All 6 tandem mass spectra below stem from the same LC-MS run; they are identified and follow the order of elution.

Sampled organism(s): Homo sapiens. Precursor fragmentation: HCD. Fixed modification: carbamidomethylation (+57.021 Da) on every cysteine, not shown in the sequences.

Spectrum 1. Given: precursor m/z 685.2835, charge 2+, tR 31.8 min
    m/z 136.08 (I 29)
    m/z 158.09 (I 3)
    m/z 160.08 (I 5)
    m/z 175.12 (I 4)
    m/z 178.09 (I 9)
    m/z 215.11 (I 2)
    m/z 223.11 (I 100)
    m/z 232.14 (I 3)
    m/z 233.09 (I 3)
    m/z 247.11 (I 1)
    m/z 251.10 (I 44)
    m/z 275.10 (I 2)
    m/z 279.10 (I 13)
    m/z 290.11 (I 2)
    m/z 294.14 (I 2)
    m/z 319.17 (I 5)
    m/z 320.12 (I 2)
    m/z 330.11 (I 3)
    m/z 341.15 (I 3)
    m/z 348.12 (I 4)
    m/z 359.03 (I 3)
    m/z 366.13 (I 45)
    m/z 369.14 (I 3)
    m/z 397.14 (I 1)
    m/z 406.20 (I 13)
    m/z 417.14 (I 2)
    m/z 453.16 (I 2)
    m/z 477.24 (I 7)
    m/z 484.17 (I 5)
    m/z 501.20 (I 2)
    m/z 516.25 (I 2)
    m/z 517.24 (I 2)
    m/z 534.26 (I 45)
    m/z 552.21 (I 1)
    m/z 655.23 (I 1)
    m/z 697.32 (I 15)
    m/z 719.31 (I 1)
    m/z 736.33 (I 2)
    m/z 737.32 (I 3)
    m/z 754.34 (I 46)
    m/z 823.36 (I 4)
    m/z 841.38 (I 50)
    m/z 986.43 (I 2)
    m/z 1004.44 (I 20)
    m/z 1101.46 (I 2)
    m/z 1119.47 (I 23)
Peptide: SYDYSGYGASSGR - 0.99
Cleavages seen: 11 of 12
Organism: Homo sapiens
Peaks accounted for:
136.08 immonium Y
158.09 y1-17
175.12 y1
215.11 y2-17
223.11 a2
232.14 y2
233.09 b2-18
251.10 b2
279.10 internal YD
319.17 y3
348.12 b3-18
366.13 b3
406.20 y4
477.24 y5
516.25 y6-18
517.24 y6-17
534.26 y6
655.23 b6-18
697.32 y7
736.33 y8-18
737.32 y8-17
754.34 y8
823.36 y9-18
841.38 y9
986.43 y10-18
1004.44 y10
1101.46 y11-18
1119.47 y11

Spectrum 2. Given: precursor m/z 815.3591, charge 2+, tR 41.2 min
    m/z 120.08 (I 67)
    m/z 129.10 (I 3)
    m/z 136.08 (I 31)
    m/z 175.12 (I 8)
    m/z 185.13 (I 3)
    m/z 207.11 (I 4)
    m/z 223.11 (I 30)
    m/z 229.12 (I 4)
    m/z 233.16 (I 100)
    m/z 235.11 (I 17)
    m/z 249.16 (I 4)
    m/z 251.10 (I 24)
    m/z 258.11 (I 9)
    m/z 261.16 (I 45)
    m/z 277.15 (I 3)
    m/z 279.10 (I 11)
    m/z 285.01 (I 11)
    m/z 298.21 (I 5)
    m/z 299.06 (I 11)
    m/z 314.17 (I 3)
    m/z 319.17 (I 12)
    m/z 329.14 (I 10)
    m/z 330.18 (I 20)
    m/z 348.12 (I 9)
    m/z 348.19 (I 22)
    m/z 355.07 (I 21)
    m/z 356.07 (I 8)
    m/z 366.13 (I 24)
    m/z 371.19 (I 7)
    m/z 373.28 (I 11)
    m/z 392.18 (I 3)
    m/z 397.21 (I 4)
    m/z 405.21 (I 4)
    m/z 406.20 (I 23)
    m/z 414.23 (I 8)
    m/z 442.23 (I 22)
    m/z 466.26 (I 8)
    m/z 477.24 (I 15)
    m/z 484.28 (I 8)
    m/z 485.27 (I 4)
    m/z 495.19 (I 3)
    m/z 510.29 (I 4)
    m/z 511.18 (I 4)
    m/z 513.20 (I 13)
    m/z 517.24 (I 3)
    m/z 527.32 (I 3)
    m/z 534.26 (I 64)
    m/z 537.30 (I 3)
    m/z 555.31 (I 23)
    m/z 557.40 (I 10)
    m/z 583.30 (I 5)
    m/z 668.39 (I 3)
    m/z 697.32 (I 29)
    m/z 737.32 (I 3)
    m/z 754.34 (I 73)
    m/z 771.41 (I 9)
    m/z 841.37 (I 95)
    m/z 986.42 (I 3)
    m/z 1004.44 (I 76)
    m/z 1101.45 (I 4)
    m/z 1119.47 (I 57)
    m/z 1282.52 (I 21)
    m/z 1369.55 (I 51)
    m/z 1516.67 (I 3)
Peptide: IFSYDYSGYGASSGR - 0.99
Cleavages seen: 12 of 14
Organism: Homo sapiens
Peaks accounted for:
120.08 immonium F
136.08 immonium Y
175.12 y1
207.11 internal FS-28
223.11 internal SY-28
233.16 a2
235.11 internal FS
251.10 internal SY
261.16 b2
279.10 internal YD
319.17 y3
330.18 b3-18
348.12 internal SYD-18
348.19 b3
366.13 internal SYD
406.20 y4
477.24 y5
513.20 internal FSYD
517.24 y6-17
534.26 y6
697.32 y7
737.32 y8-17
754.34 y8
841.37 y9
986.42 y10-18
1004.44 y10
1101.45 y11-18
1119.47 y11
1282.52 y12
1369.55 y13

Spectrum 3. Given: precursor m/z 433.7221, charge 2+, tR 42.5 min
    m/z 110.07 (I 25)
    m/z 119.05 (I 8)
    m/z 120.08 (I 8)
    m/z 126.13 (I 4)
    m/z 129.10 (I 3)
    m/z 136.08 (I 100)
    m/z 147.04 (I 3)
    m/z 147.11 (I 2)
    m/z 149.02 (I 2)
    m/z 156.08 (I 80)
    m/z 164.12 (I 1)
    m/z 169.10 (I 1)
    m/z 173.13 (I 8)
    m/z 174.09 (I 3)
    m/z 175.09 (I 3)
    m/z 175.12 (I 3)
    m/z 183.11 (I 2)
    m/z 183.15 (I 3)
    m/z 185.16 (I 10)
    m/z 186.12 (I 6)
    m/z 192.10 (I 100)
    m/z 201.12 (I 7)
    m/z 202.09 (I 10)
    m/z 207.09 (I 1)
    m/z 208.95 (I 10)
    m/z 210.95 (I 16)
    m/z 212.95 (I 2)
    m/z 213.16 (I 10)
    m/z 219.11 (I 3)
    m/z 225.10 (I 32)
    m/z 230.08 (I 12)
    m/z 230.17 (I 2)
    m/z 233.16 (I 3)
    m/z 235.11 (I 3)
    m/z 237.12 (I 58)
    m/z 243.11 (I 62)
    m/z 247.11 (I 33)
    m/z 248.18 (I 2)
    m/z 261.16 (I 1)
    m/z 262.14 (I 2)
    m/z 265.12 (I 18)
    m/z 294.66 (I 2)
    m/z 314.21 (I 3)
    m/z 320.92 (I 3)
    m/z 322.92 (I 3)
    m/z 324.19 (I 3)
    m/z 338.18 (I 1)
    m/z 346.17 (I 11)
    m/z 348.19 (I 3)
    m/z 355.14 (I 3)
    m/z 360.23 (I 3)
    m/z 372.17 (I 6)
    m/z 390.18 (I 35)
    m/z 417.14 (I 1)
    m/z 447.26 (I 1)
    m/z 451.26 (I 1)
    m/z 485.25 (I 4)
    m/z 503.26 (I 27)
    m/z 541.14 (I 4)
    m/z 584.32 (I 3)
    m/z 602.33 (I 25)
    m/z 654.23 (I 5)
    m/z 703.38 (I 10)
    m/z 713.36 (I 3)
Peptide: YTVLFSH - 0.99
Cleavages seen: 6 of 6
Organism: Homo sapiens
Peaks accounted for:
110.07 immonium H
120.08 immonium F
136.08 immonium Y
156.08 y1
173.13 internal TV-28
183.11 internal TV-18
185.16 internal VL-28
201.12 internal TV
213.16 internal VL
225.10 y2-18
233.16 internal LF-28
235.11 internal FS
237.12 a2
243.11 y2
247.11 b2-18
261.16 internal LF
265.12 b2
314.21 internal TVL
346.17 b3-18
348.19 internal LFS
360.23 internal VLF
372.17 y3-18
390.18 y3
447.26 internal VLFS
485.25 y4-18
503.26 y4
584.32 y5-18
602.33 y5
703.38 y6

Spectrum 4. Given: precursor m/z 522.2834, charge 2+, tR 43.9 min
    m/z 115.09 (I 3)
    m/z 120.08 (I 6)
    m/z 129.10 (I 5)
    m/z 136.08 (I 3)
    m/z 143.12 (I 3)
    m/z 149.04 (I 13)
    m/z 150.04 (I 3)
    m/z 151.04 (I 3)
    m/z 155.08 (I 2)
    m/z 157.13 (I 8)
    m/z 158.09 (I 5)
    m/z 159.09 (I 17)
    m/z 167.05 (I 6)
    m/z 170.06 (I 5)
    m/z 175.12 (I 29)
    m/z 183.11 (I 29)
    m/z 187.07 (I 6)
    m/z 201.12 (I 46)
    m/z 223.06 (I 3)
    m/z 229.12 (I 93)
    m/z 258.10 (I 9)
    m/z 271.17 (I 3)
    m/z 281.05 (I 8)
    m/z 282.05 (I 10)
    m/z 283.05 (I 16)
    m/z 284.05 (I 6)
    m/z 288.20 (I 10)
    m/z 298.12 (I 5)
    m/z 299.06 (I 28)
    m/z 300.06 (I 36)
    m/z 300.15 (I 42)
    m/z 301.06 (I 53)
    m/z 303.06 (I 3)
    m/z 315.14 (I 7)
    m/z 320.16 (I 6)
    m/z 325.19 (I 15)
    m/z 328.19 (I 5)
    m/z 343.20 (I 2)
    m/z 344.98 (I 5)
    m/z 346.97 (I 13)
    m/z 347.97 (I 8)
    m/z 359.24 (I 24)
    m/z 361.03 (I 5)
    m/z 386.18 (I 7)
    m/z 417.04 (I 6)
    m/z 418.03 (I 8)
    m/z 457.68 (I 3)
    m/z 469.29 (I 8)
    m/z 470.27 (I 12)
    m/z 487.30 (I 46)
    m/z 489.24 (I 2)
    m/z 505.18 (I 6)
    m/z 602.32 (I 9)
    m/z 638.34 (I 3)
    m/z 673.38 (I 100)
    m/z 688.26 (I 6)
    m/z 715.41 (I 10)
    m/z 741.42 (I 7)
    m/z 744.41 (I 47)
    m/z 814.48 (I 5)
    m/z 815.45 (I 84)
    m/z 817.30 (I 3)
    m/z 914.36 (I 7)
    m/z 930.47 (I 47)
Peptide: IDAAWQALR - 0.99
Cleavages seen: 8 of 8
Peaks accounted for:
158.09 y1-17
159.09 immonium W
175.12 y1
187.07 internal DA
201.12 a2
229.12 b2
271.17 y2-17
288.20 y2
300.15 b3
315.14 internal WQ
359.24 y3
386.18 internal AWQ
469.29 y4-18
470.27 y4-17
487.30 y4
673.38 y5
744.41 y6
815.45 y7
930.47 y8

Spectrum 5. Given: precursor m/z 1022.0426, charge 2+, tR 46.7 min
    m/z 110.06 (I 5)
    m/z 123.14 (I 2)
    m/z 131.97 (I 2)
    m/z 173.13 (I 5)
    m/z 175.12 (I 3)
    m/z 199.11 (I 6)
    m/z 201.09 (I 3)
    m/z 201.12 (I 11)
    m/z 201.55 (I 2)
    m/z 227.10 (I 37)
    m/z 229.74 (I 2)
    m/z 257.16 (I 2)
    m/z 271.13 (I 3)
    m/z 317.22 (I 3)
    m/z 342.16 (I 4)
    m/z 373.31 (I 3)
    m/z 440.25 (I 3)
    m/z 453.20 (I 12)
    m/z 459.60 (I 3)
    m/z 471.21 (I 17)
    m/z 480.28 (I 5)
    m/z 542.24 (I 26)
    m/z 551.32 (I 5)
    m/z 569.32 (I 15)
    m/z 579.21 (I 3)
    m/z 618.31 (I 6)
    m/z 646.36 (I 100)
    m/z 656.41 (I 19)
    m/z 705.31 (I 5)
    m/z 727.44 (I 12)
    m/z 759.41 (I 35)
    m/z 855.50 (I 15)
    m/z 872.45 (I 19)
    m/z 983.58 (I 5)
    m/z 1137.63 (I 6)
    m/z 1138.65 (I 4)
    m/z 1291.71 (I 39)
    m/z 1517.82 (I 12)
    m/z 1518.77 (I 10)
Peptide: SLVPEPEPGPGGAGAAPLGTLR - 0.90
Cleavages seen: 9 of 21
Organism: Homo sapiens
Peaks accounted for:
173.13 a2
175.12 y1
199.11 internal PE-28
201.12 b2
227.10 internal PE
453.20 internal PEPE
569.32 y13(2+)
646.36 y15(2+)
656.41 y6
727.44 y7
759.41 y17(2+)
855.50 y9
872.45 y19(2+)
1137.63 y13
1291.71 y15
1517.82 y17

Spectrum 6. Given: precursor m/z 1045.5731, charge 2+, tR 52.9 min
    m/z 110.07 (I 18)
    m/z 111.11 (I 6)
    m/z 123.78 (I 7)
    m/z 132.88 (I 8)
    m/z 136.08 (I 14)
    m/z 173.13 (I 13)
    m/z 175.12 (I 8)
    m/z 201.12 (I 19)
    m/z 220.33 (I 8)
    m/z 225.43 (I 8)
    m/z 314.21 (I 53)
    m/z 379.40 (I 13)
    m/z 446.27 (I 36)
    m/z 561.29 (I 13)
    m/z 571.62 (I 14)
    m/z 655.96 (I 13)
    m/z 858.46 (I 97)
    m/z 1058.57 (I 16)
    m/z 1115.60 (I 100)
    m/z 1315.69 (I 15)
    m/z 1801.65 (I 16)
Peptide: SIILYGQSIGTVPTVDLASR - 0.90
Cleavages seen: 9 of 19
Organism: Homo sapiens
Peaks accounted for:
136.08 immonium Y
173.13 a2
175.12 y1
201.12 b2
314.21 b3
446.27 y4
561.29 y5
858.46 y8
1058.57 y10
1115.60 y11
1315.69 y13